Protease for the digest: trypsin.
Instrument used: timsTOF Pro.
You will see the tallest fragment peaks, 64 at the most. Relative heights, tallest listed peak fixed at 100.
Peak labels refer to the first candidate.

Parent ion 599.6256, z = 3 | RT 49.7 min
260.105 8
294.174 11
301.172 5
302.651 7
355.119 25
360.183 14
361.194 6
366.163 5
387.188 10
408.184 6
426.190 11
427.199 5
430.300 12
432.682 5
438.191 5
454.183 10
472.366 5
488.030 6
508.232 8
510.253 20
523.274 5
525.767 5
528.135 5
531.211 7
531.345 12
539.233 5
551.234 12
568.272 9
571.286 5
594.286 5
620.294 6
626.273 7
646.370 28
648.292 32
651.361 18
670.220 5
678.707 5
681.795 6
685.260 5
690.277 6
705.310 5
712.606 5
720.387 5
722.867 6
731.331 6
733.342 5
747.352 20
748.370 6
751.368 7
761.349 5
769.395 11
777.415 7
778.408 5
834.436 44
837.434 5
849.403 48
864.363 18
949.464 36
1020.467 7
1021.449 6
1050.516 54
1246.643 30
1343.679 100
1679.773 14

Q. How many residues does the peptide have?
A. 17 residues long.

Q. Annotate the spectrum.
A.
260.105  b2
355.119  int(C[Carbamidomethyl]GH)
387.188  int(DTLG)
426.190  a4
430.300  y4
454.183  b4
510.253  int(PPVTD)
525.767  y10++
531.345  y5
551.234  b5
620.294  a6
646.370  y6
648.292  b6
747.352  b7
769.395  y15++
777.415  y7
834.436  y8
849.403  y16++
949.464  y9
1020.467  b10
1050.516  y10
1246.643  y12
1343.679  y13
1679.773  y16-H2O

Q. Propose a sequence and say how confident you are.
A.
1. VC[Carbamidomethyl]GHPPVTDGMDTLGLK	high, 99%

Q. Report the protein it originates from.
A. Beta-2-glycoprotein 1 (LOC106564884, A0A1S3L7A3, Salmo salar), residues 24 to 40; the same sequence is also encoded elsewhere (other genes: 1).

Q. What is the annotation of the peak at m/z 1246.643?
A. Assignment for m/z 1246.643: y12, i.e. the last 12 residues (PVTDGMDTLGLK), charge 1+.